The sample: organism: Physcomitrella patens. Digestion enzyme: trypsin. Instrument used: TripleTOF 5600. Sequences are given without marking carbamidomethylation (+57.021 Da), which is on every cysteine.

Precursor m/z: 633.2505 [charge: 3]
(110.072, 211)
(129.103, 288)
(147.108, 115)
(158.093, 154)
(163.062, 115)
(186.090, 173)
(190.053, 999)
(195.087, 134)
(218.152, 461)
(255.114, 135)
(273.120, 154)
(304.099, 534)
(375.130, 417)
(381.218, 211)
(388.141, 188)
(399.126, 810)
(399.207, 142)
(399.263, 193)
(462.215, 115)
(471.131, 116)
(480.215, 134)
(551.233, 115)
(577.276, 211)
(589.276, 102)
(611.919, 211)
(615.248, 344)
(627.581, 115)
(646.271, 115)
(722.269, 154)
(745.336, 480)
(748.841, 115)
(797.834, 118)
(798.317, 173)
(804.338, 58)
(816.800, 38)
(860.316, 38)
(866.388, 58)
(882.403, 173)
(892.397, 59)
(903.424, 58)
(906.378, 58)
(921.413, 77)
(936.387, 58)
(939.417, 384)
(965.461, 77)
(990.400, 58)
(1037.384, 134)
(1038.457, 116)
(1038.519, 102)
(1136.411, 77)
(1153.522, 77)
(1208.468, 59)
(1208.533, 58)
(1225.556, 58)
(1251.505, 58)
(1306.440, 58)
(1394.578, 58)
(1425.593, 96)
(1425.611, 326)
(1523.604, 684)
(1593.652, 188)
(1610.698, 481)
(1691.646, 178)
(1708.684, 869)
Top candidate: (ac)-M(ox)NASNADVGHVS(ph)DEDAK
Assignment confidence: 90%
Mods: acetylation on the N-terminus, oxidation on M1 and phosphorylation on S12
Formula: C71H113N22O35PS
Monoisotopic mass: 1896.7197 Da
Share of listed intensity explained: 61%
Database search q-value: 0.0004
Precursor neutral mass: 1896.730 Da
Order not shown by the fragments: S4-A6, D7-V8, G9-D13, E14-D15, A16-K17
What each peak is: b_1 (190.053); y_16 (1708.684); y_14 (1523.604); b_2 (304.099); y_16-H3PO4 (1610.698); y_7-H3PO4 (745.336); y_2 (218.152); b_3 (375.130); y_9-H3PO4 (939.417); y_14-H3PO4 (1425.611); y_1-H2O (129.103); immonium H (110.072); prec-CH4SO³⁺ (611.919); y_16-NH3 (1691.646); y_8-H3PO4 (882.403); NAS internal (273.120); GH internal (195.087); y_9 (1037.384); y_15²⁺ (797.834); y_4 (462.215); prec-NH3³⁺ (627.581); y_6-H3PO4 (646.271); y_15-H3PO4²⁺ (748.841); y_11-H3PO4 (1153.522); y_11 (1251.505)